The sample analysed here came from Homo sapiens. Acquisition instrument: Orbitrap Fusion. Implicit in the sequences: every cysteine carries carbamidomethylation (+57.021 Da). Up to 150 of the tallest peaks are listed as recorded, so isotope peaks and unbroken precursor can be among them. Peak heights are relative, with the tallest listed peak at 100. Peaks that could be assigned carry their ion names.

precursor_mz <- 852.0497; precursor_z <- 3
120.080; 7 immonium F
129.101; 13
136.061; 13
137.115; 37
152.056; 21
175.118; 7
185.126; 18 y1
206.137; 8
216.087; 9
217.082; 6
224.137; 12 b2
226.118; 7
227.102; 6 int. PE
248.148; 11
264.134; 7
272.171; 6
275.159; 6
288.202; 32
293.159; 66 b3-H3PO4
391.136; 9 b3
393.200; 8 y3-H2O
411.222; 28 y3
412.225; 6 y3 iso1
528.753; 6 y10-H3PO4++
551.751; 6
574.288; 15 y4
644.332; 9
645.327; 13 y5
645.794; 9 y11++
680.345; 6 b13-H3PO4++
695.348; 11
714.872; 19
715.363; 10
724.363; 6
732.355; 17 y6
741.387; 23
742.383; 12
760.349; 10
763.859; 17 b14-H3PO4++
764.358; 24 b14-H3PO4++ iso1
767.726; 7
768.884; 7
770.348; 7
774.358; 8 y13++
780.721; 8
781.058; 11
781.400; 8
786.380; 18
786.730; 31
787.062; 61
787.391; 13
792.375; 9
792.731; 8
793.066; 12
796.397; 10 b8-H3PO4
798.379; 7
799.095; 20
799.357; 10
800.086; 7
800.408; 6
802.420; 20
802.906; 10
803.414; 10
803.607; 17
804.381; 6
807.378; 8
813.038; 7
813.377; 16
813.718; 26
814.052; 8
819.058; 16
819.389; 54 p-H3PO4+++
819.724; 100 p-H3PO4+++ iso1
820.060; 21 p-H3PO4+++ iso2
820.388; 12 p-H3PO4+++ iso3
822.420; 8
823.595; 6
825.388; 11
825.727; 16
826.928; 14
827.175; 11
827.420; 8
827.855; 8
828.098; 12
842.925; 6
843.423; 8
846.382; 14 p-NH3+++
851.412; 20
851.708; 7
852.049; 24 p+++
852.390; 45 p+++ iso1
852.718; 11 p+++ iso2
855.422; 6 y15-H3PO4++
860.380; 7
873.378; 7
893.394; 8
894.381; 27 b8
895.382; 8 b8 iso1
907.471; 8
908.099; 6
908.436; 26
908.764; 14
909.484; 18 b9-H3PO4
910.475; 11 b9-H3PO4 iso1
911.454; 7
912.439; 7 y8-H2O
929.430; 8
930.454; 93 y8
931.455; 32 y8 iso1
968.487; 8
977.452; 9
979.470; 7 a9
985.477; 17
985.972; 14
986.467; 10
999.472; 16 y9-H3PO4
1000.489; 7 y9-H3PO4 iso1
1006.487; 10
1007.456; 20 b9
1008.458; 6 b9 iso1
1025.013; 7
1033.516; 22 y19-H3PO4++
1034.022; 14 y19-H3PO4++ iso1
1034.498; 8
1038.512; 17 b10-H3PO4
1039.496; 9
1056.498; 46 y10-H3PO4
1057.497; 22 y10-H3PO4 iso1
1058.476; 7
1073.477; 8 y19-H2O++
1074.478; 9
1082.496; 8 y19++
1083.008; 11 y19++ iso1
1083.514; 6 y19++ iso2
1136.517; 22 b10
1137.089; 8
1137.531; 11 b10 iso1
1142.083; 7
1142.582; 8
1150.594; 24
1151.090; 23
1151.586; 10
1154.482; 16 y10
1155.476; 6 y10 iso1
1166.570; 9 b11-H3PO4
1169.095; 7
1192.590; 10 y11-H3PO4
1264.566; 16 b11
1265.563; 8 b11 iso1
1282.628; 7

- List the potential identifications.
  R[Label:13C(6)15N(4)]GS[Phospho]PTTGFIEQK[Label:13C(6)15N(2)]GS[Phospho]PTSAYPER[Label:13C(6)15N(4)]
P(correct): 0.98

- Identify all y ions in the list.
  y1, y3, y4, y5, y6, y8, y10, y11, y13 and y19.

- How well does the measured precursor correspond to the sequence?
  The calculated m/z equals 852.0505; accordingly, the error equals -0.9 ppm.

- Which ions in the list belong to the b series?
  b2, b3, b8, b9, b10 and b11.

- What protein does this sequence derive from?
  Protein FAM83H (FAM83H, Q6ZRV2), residues 890 to 911.